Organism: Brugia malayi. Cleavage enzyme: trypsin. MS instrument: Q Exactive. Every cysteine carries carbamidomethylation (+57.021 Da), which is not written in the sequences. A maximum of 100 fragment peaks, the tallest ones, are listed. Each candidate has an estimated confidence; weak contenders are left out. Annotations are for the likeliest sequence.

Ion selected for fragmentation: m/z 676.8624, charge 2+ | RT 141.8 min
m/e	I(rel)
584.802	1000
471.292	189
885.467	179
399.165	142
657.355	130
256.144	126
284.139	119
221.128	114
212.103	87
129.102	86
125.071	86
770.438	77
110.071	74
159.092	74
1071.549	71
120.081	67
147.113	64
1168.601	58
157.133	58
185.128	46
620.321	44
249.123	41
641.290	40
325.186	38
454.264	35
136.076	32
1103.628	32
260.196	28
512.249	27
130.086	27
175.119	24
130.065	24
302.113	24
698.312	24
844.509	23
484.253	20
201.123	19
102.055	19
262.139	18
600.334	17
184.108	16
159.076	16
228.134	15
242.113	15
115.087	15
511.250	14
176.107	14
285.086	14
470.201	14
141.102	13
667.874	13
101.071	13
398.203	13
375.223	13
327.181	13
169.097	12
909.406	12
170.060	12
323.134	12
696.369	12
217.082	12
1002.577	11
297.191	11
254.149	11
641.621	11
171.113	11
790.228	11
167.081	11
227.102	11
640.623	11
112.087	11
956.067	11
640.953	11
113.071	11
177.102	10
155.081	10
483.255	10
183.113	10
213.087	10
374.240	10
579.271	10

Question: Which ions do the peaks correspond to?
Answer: 147.113 (y1+ +K), 260.196 (y2+ +L), 374.240 (y3+ +N), 471.292 (y4+ +P), 600.334 (y5+ +E), 657.355 (y6+ +G), 770.438 (y7+ +I), 885.467 (y8+ +D), 1071.549 (y9+ +W), 1168.601 (y10+ +P), 584.802 (y10++), 620.321 (y11++ +A), 185.128 (b2+ +LA), 696.369 (b6+), 129.102 (y1-H2O+), 130.086 (y1-NH3+), 454.264 (y4-NH3+), 157.133 (a2+), 141.102 (internal-AP-CO), 169.097 (internal-AP), 171.113 (internal-IG), 184.108 (internal-PN-CO), 212.103 (internal-PN), 227.102 (internal-EP), 228.134 (internal-NL), 256.144 (internal-PW-CO), 284.139 (internal-PW), 302.113 (internal-WD), 325.186 (internal-PNL), 399.165 (internal-PWD), 470.201 (internal-APWD), 512.249 (internal-PWDI), 698.312 (internal-PWDIGE), 102.055 (imm. E), 159.092 (imm. W)

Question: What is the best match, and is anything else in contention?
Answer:
1. LAPWDIGEPNLK	99%

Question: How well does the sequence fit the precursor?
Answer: Computed m/z 676.8641, giving -2.5 ppm error.

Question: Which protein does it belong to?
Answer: C-type lectin domain-containing protein (Bm8663, A0A4E9F0Q6), residues 706 to 717.

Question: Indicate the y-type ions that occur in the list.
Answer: y1, y2, y3, y4, y5, y6, y7, y8, y9, y10 and y11.

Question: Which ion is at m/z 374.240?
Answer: The peak at m/z 374.240 is the ion y3+, which here means the last 3 residues (NLK), charge 1+.